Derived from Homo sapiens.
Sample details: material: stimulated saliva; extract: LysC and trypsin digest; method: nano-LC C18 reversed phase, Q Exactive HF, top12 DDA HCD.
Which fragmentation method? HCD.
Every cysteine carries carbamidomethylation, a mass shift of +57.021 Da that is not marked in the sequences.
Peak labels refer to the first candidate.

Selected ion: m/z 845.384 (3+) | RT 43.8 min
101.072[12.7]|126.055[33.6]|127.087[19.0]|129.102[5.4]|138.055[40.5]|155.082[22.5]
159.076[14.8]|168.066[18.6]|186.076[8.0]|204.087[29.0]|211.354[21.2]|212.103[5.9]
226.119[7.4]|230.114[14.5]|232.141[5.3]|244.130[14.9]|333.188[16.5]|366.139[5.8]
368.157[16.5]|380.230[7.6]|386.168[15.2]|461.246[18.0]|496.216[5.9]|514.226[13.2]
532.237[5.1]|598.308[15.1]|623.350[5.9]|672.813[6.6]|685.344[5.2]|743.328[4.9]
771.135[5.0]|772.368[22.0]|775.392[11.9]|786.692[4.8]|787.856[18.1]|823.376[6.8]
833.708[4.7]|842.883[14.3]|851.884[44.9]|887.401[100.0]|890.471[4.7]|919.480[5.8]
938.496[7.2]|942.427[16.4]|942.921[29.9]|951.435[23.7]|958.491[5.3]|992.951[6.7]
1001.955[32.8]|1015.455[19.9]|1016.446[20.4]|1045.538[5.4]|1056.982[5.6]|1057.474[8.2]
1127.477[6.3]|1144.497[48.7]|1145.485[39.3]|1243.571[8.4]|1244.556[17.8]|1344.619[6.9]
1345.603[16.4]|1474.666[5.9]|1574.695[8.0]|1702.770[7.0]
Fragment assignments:
ion	m/z
y2+	232.14
y3+	333.19
y4+	461.25
y5+	598.31
y6+	685.34
y7+	772.37
y8+	887.40
y9+	1015.46
y10+	1144.50
y11+	1243.57
y12+	1344.62
y12++	672.81
y14+	1574.70
y14++	787.86
y15++	823.38
y16+	1702.77
y16++	851.88
y18++	951.44
y19++	1001.96
b2+	159.08
b6+	532.24
y10-NH3+	1127.48
y16-H2O++	842.88
y18-NH3++	942.92
y19-H2O++	992.95
y20-H2O++	1056.98
y20-NH3++	1057.47
b5-H2O+	386.17
b6-H2O+	514.23
b8-H2O+	743.33
b11-H2O+	942.43
TQ-H2O internal	212.10
TQ internal	230.11
Imm-Q	101.07
Best match: TGSGTQTQAGATQ[Deamidated]TVEQDSSHQTGR (confidence 0.75); or TGSGTQTQAGATQTVEQ[Deamidated]DSSHQTGR (confidence 0.20)
The site of the modification is ambiguous.
From protein: Cornulin (CRNN, Q9UBG3)
Protein's organism: Homo sapiens